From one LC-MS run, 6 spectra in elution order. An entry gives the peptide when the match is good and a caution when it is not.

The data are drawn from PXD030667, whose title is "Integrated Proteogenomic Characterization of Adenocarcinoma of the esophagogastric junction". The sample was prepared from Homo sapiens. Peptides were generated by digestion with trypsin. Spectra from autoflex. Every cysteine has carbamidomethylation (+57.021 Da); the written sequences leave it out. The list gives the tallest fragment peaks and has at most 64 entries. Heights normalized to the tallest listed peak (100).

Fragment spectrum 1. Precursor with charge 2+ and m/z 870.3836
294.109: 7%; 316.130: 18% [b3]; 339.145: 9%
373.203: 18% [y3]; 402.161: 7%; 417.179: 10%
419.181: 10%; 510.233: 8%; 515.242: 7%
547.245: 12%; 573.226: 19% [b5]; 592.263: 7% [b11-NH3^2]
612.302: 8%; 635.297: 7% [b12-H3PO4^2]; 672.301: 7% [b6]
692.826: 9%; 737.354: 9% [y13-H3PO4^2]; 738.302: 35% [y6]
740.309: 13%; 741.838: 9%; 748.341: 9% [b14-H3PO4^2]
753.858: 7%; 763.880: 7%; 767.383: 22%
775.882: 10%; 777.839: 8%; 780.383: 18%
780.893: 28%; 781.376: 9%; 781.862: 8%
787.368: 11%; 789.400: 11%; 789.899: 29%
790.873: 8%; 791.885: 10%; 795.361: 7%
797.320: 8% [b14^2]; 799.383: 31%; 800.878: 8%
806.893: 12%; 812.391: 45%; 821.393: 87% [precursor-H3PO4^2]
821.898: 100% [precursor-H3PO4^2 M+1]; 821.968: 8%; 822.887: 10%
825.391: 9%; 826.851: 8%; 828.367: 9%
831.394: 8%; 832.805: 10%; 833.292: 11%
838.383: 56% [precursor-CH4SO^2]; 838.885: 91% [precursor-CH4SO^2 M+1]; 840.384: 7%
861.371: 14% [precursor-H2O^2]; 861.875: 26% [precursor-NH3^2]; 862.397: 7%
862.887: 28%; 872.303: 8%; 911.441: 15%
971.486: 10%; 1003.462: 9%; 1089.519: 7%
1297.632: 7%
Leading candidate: PAM[+15.9949]EQVSSRPTS[+79.9663]PEK
Estimated probability: 65%
Other candidates: PAM[+15.9949]EQVS[+79.9663]SRPTSPEK (prob. 15%); PAM[+15.9949]EQVSS[+79.9663]RPTSPEK (prob. 15%)
The site of the modification is ambiguous.
Observed mass: 1738.753 Da

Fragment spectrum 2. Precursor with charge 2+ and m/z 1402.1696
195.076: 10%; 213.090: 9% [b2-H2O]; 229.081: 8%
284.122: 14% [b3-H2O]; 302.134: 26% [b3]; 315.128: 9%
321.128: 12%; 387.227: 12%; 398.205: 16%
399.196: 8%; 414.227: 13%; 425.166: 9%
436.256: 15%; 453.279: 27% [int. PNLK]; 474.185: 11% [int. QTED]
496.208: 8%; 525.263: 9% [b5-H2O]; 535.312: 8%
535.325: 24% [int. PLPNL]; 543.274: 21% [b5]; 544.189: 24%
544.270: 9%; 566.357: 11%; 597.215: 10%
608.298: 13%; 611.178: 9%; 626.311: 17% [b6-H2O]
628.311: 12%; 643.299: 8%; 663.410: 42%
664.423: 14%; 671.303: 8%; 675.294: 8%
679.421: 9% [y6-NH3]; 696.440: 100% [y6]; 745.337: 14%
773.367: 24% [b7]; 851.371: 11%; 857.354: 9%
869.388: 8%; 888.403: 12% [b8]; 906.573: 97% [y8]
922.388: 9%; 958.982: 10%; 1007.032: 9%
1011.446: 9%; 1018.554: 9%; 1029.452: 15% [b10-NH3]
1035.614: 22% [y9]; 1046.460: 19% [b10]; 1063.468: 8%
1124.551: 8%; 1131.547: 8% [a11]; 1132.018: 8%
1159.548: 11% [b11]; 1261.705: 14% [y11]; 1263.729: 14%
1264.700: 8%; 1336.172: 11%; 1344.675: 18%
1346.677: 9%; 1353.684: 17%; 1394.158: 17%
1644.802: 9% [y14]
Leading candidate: ETAIQTEDSAISES[+79.9663]PEEPLPNLKPK
Estimated probability: 75%
Other candidates: ETAIQTEDSAIS[+79.9663]ESPEEPLPNLKPK (prob. 10%)
The site of the modification is ambiguous.
Observed mass: 2802.325 Da

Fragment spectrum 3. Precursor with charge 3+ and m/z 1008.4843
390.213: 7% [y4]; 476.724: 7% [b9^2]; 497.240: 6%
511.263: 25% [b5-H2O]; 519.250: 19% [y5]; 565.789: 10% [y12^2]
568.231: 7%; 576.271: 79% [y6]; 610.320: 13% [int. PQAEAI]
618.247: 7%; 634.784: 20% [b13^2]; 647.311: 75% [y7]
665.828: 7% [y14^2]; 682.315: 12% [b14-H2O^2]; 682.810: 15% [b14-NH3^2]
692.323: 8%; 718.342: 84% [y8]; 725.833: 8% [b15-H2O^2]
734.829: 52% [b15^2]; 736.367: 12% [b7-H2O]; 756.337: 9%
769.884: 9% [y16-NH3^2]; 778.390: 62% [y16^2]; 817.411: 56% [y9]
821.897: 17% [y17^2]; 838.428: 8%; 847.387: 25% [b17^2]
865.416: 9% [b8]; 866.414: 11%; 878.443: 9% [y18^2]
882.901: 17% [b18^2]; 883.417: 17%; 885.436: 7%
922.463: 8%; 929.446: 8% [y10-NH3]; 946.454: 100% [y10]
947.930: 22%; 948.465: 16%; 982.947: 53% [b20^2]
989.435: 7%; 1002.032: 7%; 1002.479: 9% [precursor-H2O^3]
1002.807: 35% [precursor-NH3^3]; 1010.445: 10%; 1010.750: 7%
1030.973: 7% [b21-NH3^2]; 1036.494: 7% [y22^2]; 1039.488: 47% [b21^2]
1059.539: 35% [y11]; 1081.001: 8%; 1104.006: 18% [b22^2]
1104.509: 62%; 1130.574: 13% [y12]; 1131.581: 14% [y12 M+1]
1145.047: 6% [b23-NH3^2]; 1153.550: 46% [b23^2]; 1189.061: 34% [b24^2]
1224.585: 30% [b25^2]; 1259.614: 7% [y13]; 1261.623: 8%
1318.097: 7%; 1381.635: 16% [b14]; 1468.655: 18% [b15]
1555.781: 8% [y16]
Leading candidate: RVSGEPQQ[-17.0265]SGDGSLSPQAEAIEVAAGESAGR
Estimated probability: 35%
Other candidates: RVSGEPQ[-17.0265]QSGDGSLSPQAEAIEVAAGESAGR (prob. 35%)
The site of the modification is ambiguous.
Observed mass: 3022.431 Da

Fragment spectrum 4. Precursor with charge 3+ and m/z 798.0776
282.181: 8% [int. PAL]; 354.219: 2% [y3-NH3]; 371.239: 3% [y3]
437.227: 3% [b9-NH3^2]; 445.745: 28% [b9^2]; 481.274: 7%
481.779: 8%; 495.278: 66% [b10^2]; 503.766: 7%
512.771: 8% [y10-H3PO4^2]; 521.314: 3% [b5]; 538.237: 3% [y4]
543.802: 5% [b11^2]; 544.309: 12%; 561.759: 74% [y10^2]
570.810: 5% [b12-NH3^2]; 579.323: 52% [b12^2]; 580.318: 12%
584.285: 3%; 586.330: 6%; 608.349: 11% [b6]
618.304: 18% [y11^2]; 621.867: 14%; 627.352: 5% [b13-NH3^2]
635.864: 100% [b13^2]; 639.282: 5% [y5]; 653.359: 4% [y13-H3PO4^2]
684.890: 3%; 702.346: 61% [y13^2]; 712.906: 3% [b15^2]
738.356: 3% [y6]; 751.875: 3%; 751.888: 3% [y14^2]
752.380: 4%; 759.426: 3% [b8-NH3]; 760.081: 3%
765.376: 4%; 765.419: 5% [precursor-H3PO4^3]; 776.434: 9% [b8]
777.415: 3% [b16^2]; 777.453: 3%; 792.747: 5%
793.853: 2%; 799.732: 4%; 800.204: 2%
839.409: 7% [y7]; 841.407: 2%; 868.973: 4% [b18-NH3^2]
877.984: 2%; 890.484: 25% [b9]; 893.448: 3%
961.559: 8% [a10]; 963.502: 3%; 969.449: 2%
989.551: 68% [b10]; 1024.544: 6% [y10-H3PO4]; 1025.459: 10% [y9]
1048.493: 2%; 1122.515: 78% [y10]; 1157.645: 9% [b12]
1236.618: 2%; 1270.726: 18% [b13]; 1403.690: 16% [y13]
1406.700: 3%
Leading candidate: PGRPLSPANVPALPGETVTS[+79.9663]PVR
Estimated probability: 98%
Cleavages seen: 15 of 22; Observed mass: 2391.211 Da

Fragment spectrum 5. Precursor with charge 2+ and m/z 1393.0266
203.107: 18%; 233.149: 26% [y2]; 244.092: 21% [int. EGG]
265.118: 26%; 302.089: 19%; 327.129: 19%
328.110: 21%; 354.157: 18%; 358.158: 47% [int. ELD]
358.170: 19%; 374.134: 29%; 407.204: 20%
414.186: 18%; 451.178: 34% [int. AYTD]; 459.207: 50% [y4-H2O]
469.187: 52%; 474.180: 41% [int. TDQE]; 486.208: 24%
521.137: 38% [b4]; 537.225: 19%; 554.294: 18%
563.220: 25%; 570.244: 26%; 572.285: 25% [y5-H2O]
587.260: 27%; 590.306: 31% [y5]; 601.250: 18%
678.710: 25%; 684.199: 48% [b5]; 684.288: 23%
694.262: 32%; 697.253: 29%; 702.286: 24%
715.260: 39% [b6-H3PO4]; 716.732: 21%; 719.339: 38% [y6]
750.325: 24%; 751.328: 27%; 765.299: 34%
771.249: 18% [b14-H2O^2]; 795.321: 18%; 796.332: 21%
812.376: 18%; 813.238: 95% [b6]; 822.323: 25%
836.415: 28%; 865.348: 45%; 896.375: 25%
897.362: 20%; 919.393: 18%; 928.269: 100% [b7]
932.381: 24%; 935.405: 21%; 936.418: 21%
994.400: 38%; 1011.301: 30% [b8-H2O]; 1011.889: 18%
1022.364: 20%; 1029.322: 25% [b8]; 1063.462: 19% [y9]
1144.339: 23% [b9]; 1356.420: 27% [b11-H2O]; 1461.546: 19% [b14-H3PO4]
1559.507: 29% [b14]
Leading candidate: HTS[+79.9663]DYEDTDTEGGAYTDQELDETL
Estimated probability: 55%
Other candidates: HT[+79.9663]SDYEDTDTEGGAYTDQELDETL (prob. 30%)
The site of the modification is ambiguous.
Observed mass: 2784.039 Da

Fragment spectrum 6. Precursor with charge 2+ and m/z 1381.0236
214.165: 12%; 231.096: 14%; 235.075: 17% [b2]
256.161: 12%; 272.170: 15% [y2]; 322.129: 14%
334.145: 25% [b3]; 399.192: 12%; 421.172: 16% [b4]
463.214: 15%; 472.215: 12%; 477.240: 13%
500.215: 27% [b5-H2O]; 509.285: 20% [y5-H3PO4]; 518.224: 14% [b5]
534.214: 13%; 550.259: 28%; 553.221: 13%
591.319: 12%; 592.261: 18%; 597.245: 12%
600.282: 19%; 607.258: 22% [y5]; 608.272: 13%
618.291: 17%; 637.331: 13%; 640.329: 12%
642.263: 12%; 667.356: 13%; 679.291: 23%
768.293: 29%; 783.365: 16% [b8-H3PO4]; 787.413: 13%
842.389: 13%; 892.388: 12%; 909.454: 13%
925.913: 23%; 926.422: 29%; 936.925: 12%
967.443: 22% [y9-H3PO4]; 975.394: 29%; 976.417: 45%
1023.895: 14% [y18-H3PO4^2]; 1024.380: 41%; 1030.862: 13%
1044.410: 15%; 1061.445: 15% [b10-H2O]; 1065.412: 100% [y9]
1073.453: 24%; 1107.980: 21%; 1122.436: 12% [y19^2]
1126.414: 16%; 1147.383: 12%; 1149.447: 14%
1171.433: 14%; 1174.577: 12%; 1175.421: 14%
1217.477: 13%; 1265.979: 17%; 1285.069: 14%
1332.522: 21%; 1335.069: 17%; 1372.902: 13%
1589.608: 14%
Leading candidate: SM[+15.9949]VSPVPS[+79.9663]PTGT[+79.9663]IS[+79.9663]VPNSCPAS[+79.9663]PR
Estimated probability: 45%
Other candidates: SM[+15.9949]VSPVPS[+79.9663]PT[+79.9663]GTIS[+79.9663]VPNSCPAS[+79.9663]PR (prob. 30%); SM[+15.9949]VSPVPS[+79.9663]PT[+79.9663]GT[+79.9663]ISVPNSCPAS[+79.9663]PR (prob. 10%)
The site of the modification is ambiguous.
Observed mass: 2760.033 Da